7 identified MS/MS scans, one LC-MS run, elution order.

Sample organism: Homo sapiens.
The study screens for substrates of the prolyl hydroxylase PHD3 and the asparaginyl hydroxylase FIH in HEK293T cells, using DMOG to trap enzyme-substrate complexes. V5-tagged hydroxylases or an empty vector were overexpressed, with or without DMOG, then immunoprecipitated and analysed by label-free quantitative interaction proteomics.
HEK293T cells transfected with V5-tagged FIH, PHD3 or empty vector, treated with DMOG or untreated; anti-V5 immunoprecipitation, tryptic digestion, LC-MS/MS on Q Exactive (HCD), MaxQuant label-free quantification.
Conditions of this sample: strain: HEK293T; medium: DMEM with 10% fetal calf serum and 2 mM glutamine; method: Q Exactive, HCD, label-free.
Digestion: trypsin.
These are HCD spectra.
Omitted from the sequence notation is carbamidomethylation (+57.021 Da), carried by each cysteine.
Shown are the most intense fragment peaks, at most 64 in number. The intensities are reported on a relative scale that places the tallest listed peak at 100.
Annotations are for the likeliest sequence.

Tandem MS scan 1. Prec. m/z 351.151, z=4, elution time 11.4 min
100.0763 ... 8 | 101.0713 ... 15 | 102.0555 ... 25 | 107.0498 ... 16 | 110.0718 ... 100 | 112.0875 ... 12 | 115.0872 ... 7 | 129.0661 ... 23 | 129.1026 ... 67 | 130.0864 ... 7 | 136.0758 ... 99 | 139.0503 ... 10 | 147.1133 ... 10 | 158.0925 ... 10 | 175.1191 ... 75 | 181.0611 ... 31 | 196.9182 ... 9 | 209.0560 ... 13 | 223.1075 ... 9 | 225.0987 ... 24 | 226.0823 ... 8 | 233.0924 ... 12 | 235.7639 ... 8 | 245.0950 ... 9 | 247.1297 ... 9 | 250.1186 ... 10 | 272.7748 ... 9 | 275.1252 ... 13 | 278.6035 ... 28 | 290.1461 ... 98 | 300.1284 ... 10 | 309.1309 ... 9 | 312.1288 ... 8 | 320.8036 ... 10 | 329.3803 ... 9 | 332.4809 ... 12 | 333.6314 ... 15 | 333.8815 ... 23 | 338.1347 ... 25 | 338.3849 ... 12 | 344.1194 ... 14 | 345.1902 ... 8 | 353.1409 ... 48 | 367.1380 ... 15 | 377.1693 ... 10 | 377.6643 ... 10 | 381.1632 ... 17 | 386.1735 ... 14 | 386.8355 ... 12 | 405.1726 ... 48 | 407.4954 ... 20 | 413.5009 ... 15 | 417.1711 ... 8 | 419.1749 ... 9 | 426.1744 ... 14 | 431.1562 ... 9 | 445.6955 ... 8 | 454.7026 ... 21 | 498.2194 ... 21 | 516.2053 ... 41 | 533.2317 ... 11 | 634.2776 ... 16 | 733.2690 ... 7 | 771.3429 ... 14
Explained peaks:
175.1191	y1
290.1461	y2
405.1726	y3
533.2317	y4
634.2776	y5
771.3429	y6
386.1735	y6^2+
454.7026	y7^2+
498.2194	y8^2+
332.4809	y8^3+
386.8355	y9^3+
158.0925	y1-NH3
516.2053	y4-NH3
309.1309	y5-NH3^2+
377.1693	y6-H2O^2+
445.6955	y7-H2O^2+
226.0823	b2-H2O
426.1744	b7-H2O^2+
102.0555	a1
225.0987	int(SH)
247.1297	int(HH-CO)
275.1252	int(HH)
101.0713	Imm-Q
110.0718	Imm-H
112.0875	Imm-R-NH3
136.0758	Imm-Y
Assignment: ENYSHHTQDDR
Estimated confidence: very strong

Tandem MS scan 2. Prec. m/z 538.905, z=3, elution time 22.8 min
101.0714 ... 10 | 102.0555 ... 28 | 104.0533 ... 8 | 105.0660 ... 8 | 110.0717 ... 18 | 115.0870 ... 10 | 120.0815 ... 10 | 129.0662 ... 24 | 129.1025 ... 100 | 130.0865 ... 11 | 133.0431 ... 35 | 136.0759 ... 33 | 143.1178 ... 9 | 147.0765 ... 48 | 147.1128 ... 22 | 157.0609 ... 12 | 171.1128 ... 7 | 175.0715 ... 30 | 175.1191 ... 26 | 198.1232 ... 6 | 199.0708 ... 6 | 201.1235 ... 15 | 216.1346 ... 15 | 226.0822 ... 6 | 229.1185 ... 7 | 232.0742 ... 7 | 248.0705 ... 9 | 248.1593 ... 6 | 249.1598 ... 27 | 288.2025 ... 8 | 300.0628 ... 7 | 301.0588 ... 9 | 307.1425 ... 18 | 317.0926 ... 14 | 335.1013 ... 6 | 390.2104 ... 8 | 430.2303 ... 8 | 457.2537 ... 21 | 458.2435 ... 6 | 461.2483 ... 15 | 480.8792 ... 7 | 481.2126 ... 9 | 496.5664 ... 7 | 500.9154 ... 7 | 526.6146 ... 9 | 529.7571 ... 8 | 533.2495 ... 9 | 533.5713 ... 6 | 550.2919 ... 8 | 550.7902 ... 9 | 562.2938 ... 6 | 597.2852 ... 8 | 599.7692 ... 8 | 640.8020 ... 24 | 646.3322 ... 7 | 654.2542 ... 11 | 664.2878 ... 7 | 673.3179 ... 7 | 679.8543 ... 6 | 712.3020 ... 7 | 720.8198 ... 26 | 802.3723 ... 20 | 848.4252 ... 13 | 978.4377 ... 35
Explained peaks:
147.1128	y1
307.1425	y2
654.2542	y5
978.4377	y8
597.2852	y10^2+
640.8020	y11^2+
720.8198	y12^2+
480.8792	y12^3+
175.0715	b2
335.1013	b3
129.1025	y1-H2O
130.0865	y1-NH3
481.2126	y8-NH3^2+
712.3020	y12-NH3^2+
157.0609	b2-H2O
317.0926	b3-H2O
147.0765	a2
104.0533	Imm-M
133.0431	Imm-C(cam)
Assignment: SSCSSKPNLDTMCK
Estimated confidence: very strong

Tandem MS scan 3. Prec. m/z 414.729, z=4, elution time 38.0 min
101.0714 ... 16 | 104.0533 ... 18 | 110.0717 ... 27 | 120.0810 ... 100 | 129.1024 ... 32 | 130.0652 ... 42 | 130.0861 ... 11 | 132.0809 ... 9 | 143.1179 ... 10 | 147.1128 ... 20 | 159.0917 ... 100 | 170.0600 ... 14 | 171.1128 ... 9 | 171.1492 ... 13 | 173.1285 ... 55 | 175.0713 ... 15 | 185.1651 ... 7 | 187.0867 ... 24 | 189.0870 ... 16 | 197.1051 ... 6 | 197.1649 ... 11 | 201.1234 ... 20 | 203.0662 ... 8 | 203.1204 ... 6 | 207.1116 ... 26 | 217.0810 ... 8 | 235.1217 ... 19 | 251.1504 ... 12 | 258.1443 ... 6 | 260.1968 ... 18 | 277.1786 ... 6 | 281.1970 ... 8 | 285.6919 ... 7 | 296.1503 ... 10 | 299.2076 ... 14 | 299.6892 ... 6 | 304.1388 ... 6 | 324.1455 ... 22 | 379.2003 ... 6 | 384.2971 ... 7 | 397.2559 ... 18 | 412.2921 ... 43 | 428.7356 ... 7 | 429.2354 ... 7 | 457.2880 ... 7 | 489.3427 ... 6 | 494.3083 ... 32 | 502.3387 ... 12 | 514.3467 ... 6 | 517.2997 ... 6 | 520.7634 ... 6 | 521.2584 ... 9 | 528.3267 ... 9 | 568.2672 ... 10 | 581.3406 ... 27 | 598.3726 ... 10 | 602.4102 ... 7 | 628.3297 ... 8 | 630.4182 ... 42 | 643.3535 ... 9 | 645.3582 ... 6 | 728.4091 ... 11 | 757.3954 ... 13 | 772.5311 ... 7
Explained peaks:
147.1128	y1
260.1968	y2
397.2559	y3
494.3083	y4
581.3406	y5
728.4091	y6
299.2076	b3
412.2921	b4
598.3726	b5
299.6892	b5^2+
129.1024	y1-H2O
130.0861	y1-NH3
520.7634	y9-H2O^2+
521.2584	y9-NH3^2+
281.1970	b3-H2O
384.2971	a4
143.1179	int(AV-CO)
171.1128	int(AV)
175.0713	int(DS-CO)
203.0662	int(DS)
251.1504	int(HL)
101.0714	Imm-Q
110.0717	Imm-H
120.0810	Imm-F
159.0917	Imm-W
Assignment: KAVLWQDSFSPHLK
Estimated confidence: very strong

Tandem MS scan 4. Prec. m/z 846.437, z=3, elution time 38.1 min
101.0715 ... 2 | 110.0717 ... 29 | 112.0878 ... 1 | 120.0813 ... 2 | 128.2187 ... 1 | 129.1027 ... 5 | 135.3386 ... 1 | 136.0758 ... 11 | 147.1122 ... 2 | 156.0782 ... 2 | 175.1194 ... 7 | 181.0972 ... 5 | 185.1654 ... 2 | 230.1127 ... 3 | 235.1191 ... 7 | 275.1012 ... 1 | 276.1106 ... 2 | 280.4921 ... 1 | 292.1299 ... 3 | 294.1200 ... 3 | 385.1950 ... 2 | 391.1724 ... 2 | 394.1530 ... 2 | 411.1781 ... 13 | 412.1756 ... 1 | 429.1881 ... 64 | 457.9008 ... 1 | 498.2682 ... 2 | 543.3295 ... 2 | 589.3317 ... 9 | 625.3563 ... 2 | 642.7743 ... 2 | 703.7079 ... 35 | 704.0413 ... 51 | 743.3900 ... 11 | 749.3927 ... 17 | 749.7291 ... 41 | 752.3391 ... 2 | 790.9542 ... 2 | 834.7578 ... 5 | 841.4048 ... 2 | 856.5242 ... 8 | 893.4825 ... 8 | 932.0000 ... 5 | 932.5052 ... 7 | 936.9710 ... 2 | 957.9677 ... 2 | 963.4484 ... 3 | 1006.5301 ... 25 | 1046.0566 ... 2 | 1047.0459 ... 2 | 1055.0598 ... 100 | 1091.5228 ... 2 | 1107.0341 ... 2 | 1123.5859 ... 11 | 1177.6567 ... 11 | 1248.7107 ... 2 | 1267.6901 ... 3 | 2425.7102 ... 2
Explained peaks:
175.1194	y1
543.3295	y5
856.5242	y8
1267.6901	y12
893.4825	y17^2+
1006.5301	y19^2+
1055.0598	y20^2+
703.7079	y20^3+
1123.5859	y21^2+
749.3927	y21^3+
292.1299	b2
429.1881	b3
752.3391	b6
625.3563	y12-H2O^2+
1046.0566	y20-H2O^2+
275.1012	b2-NH3
411.1781	b3-H2O
235.1191	int(HP)
101.0715	Imm-Q
110.0717	Imm-H
112.0878	Imm-R-NH3
136.0758	Imm-Y
704.0413	y20^3+ isotope
749.7291	y21^3+ isotope
Assignment: YQHPPEYGAARPAQDISLPLSAR
Estimated confidence: strong

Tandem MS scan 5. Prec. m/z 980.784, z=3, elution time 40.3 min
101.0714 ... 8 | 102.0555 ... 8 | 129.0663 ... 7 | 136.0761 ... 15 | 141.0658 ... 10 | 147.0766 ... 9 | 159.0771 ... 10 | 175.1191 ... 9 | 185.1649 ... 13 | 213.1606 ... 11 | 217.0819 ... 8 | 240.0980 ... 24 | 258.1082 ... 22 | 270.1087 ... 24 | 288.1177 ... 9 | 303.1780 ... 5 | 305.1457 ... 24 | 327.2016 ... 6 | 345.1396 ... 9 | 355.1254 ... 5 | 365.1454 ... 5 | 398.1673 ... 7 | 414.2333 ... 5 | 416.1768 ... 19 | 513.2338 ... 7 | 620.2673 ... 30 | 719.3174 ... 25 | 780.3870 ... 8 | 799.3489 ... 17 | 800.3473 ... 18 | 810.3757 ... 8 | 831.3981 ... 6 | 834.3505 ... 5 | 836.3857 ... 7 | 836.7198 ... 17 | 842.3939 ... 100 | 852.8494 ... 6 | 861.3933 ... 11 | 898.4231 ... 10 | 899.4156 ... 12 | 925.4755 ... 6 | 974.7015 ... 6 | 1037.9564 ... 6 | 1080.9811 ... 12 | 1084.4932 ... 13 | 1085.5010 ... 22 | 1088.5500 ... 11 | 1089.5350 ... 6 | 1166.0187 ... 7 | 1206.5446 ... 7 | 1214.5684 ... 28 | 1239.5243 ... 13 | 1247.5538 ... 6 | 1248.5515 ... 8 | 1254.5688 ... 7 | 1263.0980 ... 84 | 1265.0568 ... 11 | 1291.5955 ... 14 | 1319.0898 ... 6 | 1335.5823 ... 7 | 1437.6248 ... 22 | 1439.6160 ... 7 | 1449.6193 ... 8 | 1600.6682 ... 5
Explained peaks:
175.1191	y1
303.1780	y3
834.3505	y8
1239.5243	y12
620.2673	y12^2+
1437.6248	y14
719.3174	y14^2+
1600.6682	y15
1080.9811	y20^2+
1166.0187	y22^2+
1214.5684	y23^2+
1263.0980	y24^2+
159.0771	b2
288.1177	b3
416.1768	b4
513.2338	b5
780.3870	b8
1254.5688	y24-NH3^2+
141.0658	b2-H2O
270.1087	b3-H2O
398.1673	b4-H2O
129.0663	int(AG)
217.0819	int(SE)
240.0980	int(EQ-H2O)
258.1082	int(EQ)
345.1396	int(SEQ)
101.0714	Imm-Q
102.0555	Imm-E
136.0761	Imm-Y
Assignment: ASEQPPGLSTLQMYPTPNGHCANGEAGR
Estimated confidence: strong

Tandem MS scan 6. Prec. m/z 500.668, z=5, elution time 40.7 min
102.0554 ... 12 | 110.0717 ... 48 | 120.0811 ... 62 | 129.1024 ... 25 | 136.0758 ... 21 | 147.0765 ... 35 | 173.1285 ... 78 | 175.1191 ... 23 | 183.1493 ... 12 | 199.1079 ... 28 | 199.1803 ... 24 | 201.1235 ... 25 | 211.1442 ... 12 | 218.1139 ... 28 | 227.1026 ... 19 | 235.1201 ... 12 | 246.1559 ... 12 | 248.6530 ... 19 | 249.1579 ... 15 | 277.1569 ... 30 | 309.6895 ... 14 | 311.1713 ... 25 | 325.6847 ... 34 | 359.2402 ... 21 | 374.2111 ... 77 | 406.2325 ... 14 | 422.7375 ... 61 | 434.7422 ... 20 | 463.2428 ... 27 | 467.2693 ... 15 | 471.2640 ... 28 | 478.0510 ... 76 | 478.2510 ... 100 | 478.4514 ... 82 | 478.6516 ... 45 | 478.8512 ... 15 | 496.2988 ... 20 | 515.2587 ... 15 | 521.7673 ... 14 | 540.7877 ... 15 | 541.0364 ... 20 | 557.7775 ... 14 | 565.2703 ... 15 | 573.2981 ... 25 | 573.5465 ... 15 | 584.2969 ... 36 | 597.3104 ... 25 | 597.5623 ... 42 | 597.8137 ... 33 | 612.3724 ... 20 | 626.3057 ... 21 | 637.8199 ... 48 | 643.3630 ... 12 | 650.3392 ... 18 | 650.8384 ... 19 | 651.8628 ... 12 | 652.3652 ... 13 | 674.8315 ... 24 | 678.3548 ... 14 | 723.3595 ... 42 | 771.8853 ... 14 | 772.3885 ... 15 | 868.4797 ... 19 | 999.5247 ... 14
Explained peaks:
175.1191	y1
246.1559	y2
359.2402	y3
496.2988	y4
248.6530	y4^2+
643.3630	y5
406.2325	y7^2+
868.4797	y8
434.7422	y8^2+
999.5247	y9
557.7775	y10^2+
626.3057	y11^2+
674.8315	y12^2+
723.3595	y13^2+
771.8853	y14^2+
478.0510	y22^5+
211.1442	b2
183.1493	a2
102.0554	Imm-E
110.0717	Imm-H
120.0811	Imm-F
478.2510	y22^5+ isotope
478.4514	y22^5+ 2nd isotope
478.6516	y22^5+ 3rd isotope
772.3885	y14^2+ isotope
Assignment: LPEGLRPPPPPPHDMGPAFHLAR
Estimated confidence: very strong

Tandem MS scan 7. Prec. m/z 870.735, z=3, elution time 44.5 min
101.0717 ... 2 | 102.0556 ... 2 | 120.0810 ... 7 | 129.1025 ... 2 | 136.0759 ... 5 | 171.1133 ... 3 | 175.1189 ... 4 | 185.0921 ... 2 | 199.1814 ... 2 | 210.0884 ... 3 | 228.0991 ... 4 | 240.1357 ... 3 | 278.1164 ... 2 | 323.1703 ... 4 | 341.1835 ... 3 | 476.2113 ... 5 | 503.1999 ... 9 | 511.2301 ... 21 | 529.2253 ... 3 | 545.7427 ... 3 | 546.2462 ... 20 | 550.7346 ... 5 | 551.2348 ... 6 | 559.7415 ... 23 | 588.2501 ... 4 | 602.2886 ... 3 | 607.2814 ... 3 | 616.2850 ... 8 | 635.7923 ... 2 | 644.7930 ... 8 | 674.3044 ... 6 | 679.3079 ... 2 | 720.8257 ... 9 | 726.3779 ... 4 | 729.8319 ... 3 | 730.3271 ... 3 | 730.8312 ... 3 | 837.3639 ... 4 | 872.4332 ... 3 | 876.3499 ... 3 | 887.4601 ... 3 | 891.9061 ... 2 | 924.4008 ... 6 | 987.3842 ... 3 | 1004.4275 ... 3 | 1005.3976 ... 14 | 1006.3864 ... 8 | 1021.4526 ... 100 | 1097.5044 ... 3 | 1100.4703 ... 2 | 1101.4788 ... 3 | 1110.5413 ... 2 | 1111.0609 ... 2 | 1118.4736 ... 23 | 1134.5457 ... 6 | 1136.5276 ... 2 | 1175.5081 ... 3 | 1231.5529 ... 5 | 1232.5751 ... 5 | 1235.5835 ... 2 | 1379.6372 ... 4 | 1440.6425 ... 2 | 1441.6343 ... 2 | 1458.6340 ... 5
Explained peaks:
175.1189	y1
546.2462	y4
674.3044	y5
837.3639	y6
924.4008	y7
1021.4526	y8
511.2301	y8^2+
1134.5457	y9
1235.5835	y10
1379.6372	y12
876.3499	b8
1005.3976	b9
503.1999	b9^2+
1118.4736	b10
559.7415	b10^2+
1231.5529	b11
616.2850	b11^2+
644.7930	b12^2+
1004.4275	y8-NH3
1232.5751	y22-NH3^2+
987.3842	b9-H2O
1100.4703	b10-H2O
550.7346	b10-H2O^2+
607.2814	b11-H2O^2+
635.7923	b12-H2O^2+
679.3079	b13-H2O^2+
729.8319	b14-H2O^2+
730.3271	b14-NH3^2+
102.0556	a1
171.1133	int(IG)
185.0921	int(PS)
476.2113	int(PSYQ)
101.0717	Imm-Q
120.0810	Imm-F
136.0759	Imm-Y
551.2348	b10-H2O^2+ isotope
730.8312	b14-NH3^2+ isotope
1101.4788	b10-H2O isotope
Assignment: ESSHNSSFELIGSTIPSYQPCNR
Estimated confidence: very strong